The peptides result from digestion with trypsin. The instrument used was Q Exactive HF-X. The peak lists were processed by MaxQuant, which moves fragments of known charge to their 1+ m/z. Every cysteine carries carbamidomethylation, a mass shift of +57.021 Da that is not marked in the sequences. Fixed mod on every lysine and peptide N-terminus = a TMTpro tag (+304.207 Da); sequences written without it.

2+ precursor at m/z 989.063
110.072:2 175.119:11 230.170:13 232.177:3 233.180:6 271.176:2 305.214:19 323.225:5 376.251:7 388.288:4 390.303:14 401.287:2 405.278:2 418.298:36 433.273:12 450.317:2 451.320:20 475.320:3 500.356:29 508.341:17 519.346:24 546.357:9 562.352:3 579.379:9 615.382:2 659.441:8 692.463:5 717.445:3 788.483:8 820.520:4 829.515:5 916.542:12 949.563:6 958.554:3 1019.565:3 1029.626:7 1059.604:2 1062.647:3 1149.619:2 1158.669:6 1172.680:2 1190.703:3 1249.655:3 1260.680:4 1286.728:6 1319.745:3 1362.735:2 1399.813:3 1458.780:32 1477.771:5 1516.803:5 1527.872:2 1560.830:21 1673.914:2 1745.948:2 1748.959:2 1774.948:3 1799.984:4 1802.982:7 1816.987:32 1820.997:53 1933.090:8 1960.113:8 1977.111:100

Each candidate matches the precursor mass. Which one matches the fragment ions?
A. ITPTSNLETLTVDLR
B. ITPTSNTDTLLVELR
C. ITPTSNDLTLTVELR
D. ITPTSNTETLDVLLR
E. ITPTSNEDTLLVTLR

D, which is ITPTSNTETLDVLLR.

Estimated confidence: near certain
Peak annotations: y1 +R (175.12); y3 +LL (401.29); y4 +V (500.36); y5 +D (615.38); y7 +TL (829.52); y8 +E (958.55); y9 +T (1059.60); y11 +SN (1260.68); y13 +PT (1458.78); b1 +I (418.30); b2 +T (519.35); b4 +PT (717.45); b7 +SNT (1019.57); b9 +ET (1249.66); b10 +L (1362.74); b11 +D (1477.77); y2-NH3 (271.18); a1 (390.30); prec (1977.11); tag ion (305.21)